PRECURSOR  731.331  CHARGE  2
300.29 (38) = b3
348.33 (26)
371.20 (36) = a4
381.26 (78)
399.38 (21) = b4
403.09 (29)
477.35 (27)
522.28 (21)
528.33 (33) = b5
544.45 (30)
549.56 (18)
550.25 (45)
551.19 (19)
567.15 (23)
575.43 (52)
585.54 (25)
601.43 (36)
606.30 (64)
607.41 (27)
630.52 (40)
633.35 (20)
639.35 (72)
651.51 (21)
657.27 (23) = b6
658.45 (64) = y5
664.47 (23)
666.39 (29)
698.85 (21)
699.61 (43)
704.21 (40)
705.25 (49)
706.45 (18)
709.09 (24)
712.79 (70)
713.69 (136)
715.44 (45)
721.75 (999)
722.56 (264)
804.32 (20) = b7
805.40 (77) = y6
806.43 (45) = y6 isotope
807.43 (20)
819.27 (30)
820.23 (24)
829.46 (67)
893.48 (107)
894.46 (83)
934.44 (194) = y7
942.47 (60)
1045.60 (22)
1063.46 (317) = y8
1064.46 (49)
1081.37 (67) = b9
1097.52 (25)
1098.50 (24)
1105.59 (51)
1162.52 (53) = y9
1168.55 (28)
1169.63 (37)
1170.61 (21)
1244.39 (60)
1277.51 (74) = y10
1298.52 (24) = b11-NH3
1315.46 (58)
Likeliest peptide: LADVEEM[+15.9949]NYYAK
Certainty: 99%
Modifications: oxidation on M7 | Elemental formula: C64H96N14O23S | Calculated mass: 1460.6493 Da | Matched intensity: 25%

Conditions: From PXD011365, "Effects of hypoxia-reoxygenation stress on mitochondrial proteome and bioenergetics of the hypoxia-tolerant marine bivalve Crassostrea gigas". Source organism: Magallana gigas. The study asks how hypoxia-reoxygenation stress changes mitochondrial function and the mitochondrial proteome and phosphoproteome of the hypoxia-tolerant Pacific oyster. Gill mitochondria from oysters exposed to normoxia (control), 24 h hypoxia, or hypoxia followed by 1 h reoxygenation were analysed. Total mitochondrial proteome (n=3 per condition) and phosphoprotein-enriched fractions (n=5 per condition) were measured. Sample conditions: material: gill mitochondria. Proteins were digested with trypsin. Fragmentation | CID. The fragment scans are low resolution (about ±0.5 m/z).